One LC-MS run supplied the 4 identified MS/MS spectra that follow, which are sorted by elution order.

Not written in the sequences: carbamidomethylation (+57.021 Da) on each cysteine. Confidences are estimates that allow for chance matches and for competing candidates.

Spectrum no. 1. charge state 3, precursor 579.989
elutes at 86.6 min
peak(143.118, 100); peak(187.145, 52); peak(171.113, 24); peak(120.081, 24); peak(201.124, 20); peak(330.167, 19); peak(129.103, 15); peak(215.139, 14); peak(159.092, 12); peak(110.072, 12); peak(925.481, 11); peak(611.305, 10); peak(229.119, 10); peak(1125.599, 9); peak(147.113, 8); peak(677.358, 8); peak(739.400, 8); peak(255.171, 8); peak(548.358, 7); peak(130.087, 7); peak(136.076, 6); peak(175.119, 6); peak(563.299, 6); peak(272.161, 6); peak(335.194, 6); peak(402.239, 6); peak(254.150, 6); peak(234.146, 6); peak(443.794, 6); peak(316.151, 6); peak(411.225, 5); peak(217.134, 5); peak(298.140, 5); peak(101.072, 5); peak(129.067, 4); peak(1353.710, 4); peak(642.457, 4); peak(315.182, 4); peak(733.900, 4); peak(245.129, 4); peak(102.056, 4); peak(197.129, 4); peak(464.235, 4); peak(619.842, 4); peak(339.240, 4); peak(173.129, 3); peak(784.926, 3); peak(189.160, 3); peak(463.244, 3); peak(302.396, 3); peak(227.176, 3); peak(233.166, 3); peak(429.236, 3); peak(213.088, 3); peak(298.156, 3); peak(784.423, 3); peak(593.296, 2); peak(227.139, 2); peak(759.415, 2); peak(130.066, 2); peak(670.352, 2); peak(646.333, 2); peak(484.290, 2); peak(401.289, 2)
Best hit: GITIDISLWKFETSK - 99%
Formula: C81H128N18O24
Intensity explained: 77%
Annotation:
peak(143.118, 100) [a(2)]; peak(187.145, 52) [internal IT-CO]; peak(171.113, 24) [b(2)]; peak(120.081, 24) [immonium F]; peak(201.124, 20) [internal IS]; peak(330.167, 19) [internal TID]; peak(129.103, 15) [y(1)-H2O]; peak(215.139, 14) [internal IT]; peak(159.092, 12) [unknown]; peak(110.072, 12) [unknown]; peak(925.481, 11) [y(7)]; peak(611.305, 10) [y(5)]; peak(229.119, 10) [internal ID]; peak(1125.599, 9) [y(9)]; peak(147.113, 8) [y(1)]; peak(677.358, 8) [y(11)++]; peak(739.400, 8) [y(6)]; peak(255.171, 8) [unknown]; peak(548.358, 7) [unknown]; peak(130.087, 7) [y(1)-NH3]; peak(136.076, 6) [unknown]; peak(175.119, 6) [unknown]; peak(563.299, 6) [y(9)++]; peak(272.161, 6) [b(3)]; peak(335.194, 6) [y(3)]; peak(402.239, 6) [unknown]; peak(254.150, 6) [b(3)-H2O]; peak(234.146, 6) [y(2)]; peak(443.794, 6) [unknown]; peak(316.151, 6) [internal DIS]; peak(411.225, 5) [unknown]; peak(217.134, 5) [unknown]; peak(298.140, 5) [internal DIS-H2O]; peak(101.072, 5) [unknown]; peak(129.067, 4) [unknown]; peak(1353.710, 4) [y(11)]; peak(642.457, 4) [unknown]; peak(315.182, 4) [internal WK]; peak(733.900, 4) [y(12)++]; peak(245.129, 4) [unknown]; peak(102.056, 4) [immonium E]; peak(197.129, 4) [internal IT-H2O]; peak(464.235, 4) [y(4)]; peak(619.842, 4) [y(10)++]; peak(339.240, 4) [unknown]; peak(173.129, 3) [internal IS-CO]; peak(784.926, 3) [y(13)++ isotope]; peak(189.160, 3) [unknown]; peak(463.244, 3) [y(7)++]; peak(302.396, 3) [unknown]; peak(227.176, 3) [unknown]; peak(233.166, 3) [unknown]; peak(429.236, 3) [internal IDIS]; peak(213.088, 3) [unknown]; peak(298.156, 3) [unknown]; peak(784.423, 3) [y(13)++]; peak(593.296, 2) [y(5)-H2O]; peak(227.139, 2) [unknown]; peak(759.415, 2) [unknown]; peak(130.066, 2) [unknown]; peak(670.352, 2) [unknown]; peak(646.333, 2) [unknown]; peak(484.290, 2) [unknown]; peak(401.289, 2) [unknown]

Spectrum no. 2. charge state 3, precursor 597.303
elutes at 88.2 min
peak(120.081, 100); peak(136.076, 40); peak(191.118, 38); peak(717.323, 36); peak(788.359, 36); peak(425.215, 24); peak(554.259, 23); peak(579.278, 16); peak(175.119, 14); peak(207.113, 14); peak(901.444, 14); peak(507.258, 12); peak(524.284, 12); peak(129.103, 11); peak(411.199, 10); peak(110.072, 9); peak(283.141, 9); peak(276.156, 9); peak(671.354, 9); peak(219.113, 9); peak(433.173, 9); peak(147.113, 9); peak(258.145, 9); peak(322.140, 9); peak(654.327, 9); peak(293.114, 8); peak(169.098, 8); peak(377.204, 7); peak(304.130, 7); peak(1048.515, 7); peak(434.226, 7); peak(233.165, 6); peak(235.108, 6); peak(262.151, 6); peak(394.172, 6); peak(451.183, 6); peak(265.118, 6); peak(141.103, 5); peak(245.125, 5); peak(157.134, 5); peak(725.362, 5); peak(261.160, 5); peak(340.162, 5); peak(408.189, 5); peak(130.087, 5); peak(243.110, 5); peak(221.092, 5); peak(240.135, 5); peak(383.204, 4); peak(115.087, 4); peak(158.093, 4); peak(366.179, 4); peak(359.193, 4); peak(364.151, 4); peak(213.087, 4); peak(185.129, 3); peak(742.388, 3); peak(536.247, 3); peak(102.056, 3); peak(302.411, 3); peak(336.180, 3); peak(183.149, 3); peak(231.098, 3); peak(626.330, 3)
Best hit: AFPANGALFLAYEYSR - 95%
Formula: C85H120N20O23
Intensity explained: 72%
Annotation:
peak(120.081, 100) [immonium F]; peak(136.076, 40) [immonium Y]; peak(191.118, 38) [a(2)]; peak(717.323, 36) [y(5)]; peak(788.359, 36) [y(6)]; peak(425.215, 24) [y(3)]; peak(554.259, 23) [y(4)]; peak(579.278, 16) [unknown]; peak(175.119, 14) [y(1)]; peak(207.113, 14) [internal AY-CO]; peak(901.444, 14) [y(7)]; peak(507.258, 12) [unknown]; peak(524.284, 12) [internal PANGAL]; peak(129.103, 11) [unknown]; peak(411.199, 10) [internal PANGA]; peak(110.072, 9) [unknown]; peak(283.141, 9) [internal PAN]; peak(276.156, 9) [unknown]; peak(671.354, 9) [unknown]; peak(219.113, 9) [b(2)]; peak(433.173, 9) [unknown]; peak(147.113, 9) [unknown]; peak(258.145, 9) [unknown]; peak(322.140, 9) [unknown]; peak(654.327, 9) [unknown]; peak(293.114, 8) [internal YE]; peak(169.098, 8) [internal PA]; peak(377.204, 7) [unknown]; peak(304.130, 7) [unknown]; peak(1048.515, 7) [y(8)]; peak(434.226, 7) [unknown]; peak(233.165, 6) [internal LF-CO]; peak(235.108, 6) [internal AY]; peak(262.151, 6) [y(2)]; peak(394.172, 6) [unknown]; peak(451.183, 6) [unknown]; peak(265.118, 6) [internal YE-CO]; peak(141.103, 5) [internal PA-CO]; peak(245.125, 5) [y(2)-NH3]; peak(157.134, 5) [internal AL-CO]; peak(725.362, 5) [b(8)-NH3]; peak(261.160, 5) [internal LF]; peak(340.162, 5) [internal PANG]; peak(408.189, 5) [y(3)-NH3]; peak(130.087, 5) [unknown]; peak(243.110, 5) [internal ANG]; peak(221.092, 5) [unknown]; peak(240.135, 5) [unknown]; peak(383.204, 4) [unknown]; peak(115.087, 4) [unknown]; peak(158.093, 4) [y(1)-NH3]; peak(366.179, 4) [unknown]; peak(359.193, 4) [unknown]; peak(364.151, 4) [internal AYE]; peak(213.087, 4) [unknown]; peak(185.129, 3) [internal AL]; peak(742.388, 3) [b(8)]; peak(536.247, 3) [y(4)-H2O]; peak(102.056, 3) [immonium E]; peak(302.411, 3) [unknown]; peak(336.180, 3) [unknown]; peak(183.149, 3) [unknown]; peak(231.098, 3) [unknown]; peak(626.330, 3) [unknown]

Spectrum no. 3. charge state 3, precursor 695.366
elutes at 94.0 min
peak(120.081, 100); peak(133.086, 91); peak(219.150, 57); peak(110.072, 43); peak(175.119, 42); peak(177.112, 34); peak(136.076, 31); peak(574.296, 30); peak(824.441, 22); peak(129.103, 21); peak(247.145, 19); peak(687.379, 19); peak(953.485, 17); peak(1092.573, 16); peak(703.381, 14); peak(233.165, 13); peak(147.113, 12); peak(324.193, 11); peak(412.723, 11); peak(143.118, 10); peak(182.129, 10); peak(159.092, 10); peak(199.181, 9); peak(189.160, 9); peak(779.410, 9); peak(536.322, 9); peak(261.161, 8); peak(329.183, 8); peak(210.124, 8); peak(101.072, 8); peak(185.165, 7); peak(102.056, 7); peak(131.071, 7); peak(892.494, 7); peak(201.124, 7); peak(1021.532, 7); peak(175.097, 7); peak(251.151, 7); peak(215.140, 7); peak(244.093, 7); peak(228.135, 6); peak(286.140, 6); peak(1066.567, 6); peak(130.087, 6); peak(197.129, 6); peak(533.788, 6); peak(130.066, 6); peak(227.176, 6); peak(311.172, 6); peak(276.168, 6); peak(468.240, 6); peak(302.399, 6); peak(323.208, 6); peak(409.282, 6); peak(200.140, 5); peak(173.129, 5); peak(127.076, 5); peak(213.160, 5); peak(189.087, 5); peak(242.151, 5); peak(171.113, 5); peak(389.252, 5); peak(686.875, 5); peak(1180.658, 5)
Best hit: FVADGIFK(+114.04)AELNEFLTR - 99%
Formula: C96H146N24O28
Intensity explained: 33%
Annotation:
peak(120.081, 100) [immonium F]; peak(133.086, 91) [unknown]; peak(219.150, 57) [a(2)]; peak(110.072, 43) [unknown]; peak(175.119, 42) [y(1)]; peak(177.112, 34) [unknown]; peak(136.076, 31) [unknown]; peak(574.296, 30) [unknown]; peak(824.441, 22) [unknown]; peak(129.103, 21) [unknown]; peak(247.145, 19) [b(2)]; peak(687.379, 19) [unknown]; peak(953.485, 17) [unknown]; peak(1092.573, 16) [y(9)]; peak(703.381, 14) [unknown]; peak(233.165, 13) [unknown]; peak(147.113, 12) [unknown]; peak(324.193, 11) [unknown]; peak(412.723, 11) [unknown]; peak(143.118, 10) [unknown]; peak(182.129, 10) [unknown]; peak(159.092, 10) [unknown]; peak(199.181, 9) [unknown]; peak(189.160, 9) [unknown]; peak(779.410, 9) [y(6)]; peak(536.322, 9) [y(4)]; peak(261.161, 8) [unknown]; peak(329.183, 8) [unknown]; peak(210.124, 8) [unknown]; peak(101.072, 8) [unknown]; peak(185.165, 7) [unknown]; peak(102.056, 7) [immonium E]; peak(131.071, 7) [unknown]; peak(892.494, 7) [y(7)]; peak(201.124, 7) [unknown]; peak(1021.532, 7) [y(8)]; peak(175.097, 7) [unknown]; peak(251.151, 7) [unknown]; peak(215.140, 7) [unknown]; peak(244.093, 7) [internal ADG]; peak(228.135, 6) [unknown]; peak(286.140, 6) [internal VAD]; peak(1066.567, 6) [unknown]; peak(130.087, 6) [unknown]; peak(197.129, 6) [unknown]; peak(533.788, 6) [unknown]; peak(130.066, 6) [unknown]; peak(227.176, 6) [unknown]; peak(311.172, 6) [unknown]; peak(276.168, 6) [y(2)]; peak(468.240, 6) [unknown]; peak(302.399, 6) [unknown]; peak(323.208, 6) [unknown]; peak(409.282, 6) [unknown]; peak(200.140, 5) [unknown]; peak(173.129, 5) [unknown]; peak(127.076, 5) [unknown]; peak(213.160, 5) [unknown]; peak(189.087, 5) [unknown]; peak(242.151, 5) [unknown]; peak(171.113, 5) [unknown]; peak(389.252, 5) [y(3)]; peak(686.875, 5) [unknown]; peak(1180.658, 5) [unknown]

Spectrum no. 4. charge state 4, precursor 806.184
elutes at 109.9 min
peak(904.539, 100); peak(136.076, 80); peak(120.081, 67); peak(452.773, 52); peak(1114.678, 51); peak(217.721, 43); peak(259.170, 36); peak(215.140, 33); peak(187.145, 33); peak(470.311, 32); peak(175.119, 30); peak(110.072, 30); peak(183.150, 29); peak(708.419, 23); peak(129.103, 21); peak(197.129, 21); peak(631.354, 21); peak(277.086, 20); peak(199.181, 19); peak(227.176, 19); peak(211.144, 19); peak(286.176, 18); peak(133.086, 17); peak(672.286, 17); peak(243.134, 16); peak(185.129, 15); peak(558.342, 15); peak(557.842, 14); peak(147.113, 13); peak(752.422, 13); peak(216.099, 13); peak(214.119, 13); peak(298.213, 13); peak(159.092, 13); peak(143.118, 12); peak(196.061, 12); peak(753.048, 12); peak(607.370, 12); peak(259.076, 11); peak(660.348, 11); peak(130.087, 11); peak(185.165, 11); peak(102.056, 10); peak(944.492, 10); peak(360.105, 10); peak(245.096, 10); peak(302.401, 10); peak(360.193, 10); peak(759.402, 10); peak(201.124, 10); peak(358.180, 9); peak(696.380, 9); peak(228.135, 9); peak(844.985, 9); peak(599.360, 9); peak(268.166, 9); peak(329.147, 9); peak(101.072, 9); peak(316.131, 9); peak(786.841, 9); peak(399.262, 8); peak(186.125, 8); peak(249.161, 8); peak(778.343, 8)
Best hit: GGVDDEVTLSAYITIALLEM(+15.99)PLPVTHPVVR - 90%
Formula: C145H237N35O45S
Intensity explained: 68%
Annotation:
peak(904.539, 100) [y(8)]; peak(136.076, 80) [immonium Y]; peak(120.081, 67) [unknown]; peak(452.773, 52) [y(8)++]; peak(1114.678, 51) [y(10)]; peak(217.721, 43) [unknown]; peak(259.170, 36) [unknown]; peak(215.140, 33) [internal TL]; peak(187.145, 33) [internal TL-CO]; peak(470.311, 32) [y(4)]; peak(175.119, 30) [y(1)]; peak(110.072, 30) [immonium H]; peak(183.150, 29) [internal PL-CO]; peak(708.419, 23) [y(6)]; peak(129.103, 21) [unknown]; peak(197.129, 21) [internal PV]; peak(631.354, 21) [y(11)++]; peak(277.086, 20) [internal EM(+15.99)]; peak(199.181, 19) [internal LL-CO]; peak(227.176, 19) [internal LL]; peak(211.144, 19) [internal PL]; peak(286.176, 18) [internal TIA]; peak(133.086, 17) [unknown]; peak(672.286, 17) [b(7)]; peak(243.134, 16) [internal LE]; peak(185.129, 15) [internal IA]; peak(558.342, 15) [y(10)++ isotope]; peak(557.842, 14) [y(10)++]; peak(147.113, 13) [unknown]; peak(752.422, 13) [y(13)++]; peak(216.099, 13) [unknown]; peak(214.119, 13) [b(3)]; peak(298.213, 13) [internal IAL]; peak(159.092, 13) [unknown]; peak(143.118, 12) [unknown]; peak(196.061, 12) [unknown]; peak(753.048, 12) [unknown]; peak(607.370, 12) [y(5)]; peak(259.076, 11) [internal EM(+15.99)-H2O]; peak(660.348, 11) [unknown]; peak(130.087, 11) [unknown]; peak(185.165, 11) [unknown]; peak(102.056, 10) [immonium E]; peak(944.492, 10) [unknown]; peak(360.105, 10) [internal DDE]; peak(245.096, 10) [internal M(+15.99)P]; peak(302.401, 10) [unknown]; peak(360.193, 10) [unknown]; peak(759.402, 10) [unknown]; peak(201.124, 10) [internal VT]; peak(358.180, 9) [internal M(+15.99)PL]; peak(696.380, 9) [unknown]; peak(228.135, 9) [unknown]; peak(844.985, 9) [unknown]; peak(599.360, 9) [y(11)-CH4SO++]; peak(268.166, 9) [internal TIA-H2O]; peak(329.147, 9) [b(4)]; peak(101.072, 9) [unknown]; peak(316.131, 9) [unknown]; peak(786.841, 9) [unknown]; peak(399.262, 8) [internal ITIA]; peak(186.125, 8) [a(3)]; peak(249.161, 8) [unknown]; peak(778.343, 8) [unknown]

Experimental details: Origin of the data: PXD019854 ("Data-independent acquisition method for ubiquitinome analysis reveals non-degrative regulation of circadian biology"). Sampled organism(s): Homo sapiens. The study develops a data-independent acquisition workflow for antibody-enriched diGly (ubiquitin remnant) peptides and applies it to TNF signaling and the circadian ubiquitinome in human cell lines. Experimental condition: strain: U2OS; material: cells; treatment: MG132 (proteasome inhibitor); dose: 10 µM; time: 4 h; medium: DMEM with 10% fetal bovine serum; extract: diGly (K-ε-GG) antibody enrichment; fraction: pool P1. The peptides result from digestion with trypsin. Which instrument and fragmentation? Q Exactive and HCD.